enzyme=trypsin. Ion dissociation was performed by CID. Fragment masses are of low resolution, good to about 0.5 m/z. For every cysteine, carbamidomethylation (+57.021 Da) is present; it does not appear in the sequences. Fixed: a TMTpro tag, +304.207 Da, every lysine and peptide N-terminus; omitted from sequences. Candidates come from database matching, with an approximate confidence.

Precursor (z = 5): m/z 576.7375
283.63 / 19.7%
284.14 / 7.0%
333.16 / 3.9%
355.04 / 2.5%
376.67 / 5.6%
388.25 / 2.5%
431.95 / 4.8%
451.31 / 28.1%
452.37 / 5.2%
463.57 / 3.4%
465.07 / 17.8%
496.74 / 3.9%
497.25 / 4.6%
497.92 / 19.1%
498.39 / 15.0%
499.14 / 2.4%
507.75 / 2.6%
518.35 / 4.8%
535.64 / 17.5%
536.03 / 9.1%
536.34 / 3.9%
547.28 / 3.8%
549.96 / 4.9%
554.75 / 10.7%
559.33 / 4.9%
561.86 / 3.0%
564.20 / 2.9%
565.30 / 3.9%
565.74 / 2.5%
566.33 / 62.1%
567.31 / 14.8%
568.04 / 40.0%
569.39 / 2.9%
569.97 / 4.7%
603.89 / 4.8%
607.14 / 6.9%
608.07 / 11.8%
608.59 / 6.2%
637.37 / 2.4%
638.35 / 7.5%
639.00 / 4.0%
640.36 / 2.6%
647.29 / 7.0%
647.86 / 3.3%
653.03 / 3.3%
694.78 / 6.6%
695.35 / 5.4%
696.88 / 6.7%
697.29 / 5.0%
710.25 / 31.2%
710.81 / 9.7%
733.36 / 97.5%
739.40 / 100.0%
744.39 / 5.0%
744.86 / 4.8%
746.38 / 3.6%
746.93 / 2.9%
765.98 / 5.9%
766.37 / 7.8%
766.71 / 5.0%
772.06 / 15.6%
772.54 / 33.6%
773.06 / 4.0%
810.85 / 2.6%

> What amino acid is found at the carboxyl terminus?
Lysine [K].

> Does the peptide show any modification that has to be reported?
None.

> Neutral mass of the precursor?
The neutral mass is 2878.651 Da, from (m/z − 1.00728) × 5.

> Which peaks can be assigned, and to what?
451.31 [y1], 566.33 [y2], 283.63 [y2(2+)], 710.25 [b14(3+)], 739.40 [b15(3+)], 772.54 [b16(3+)], 452.37 [y1+i], 567.31 [y2+i]

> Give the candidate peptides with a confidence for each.
1. GLQKEEVVLLTHGDSVDK: confident

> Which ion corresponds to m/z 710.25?
The peak at m/z 710.25 belongs to b14(3+), i.e. the first 14 residues (GLQKEEVVLLTHGD), charge 3+.

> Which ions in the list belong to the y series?
y1 and y2.

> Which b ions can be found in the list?
b14, b15 and b16.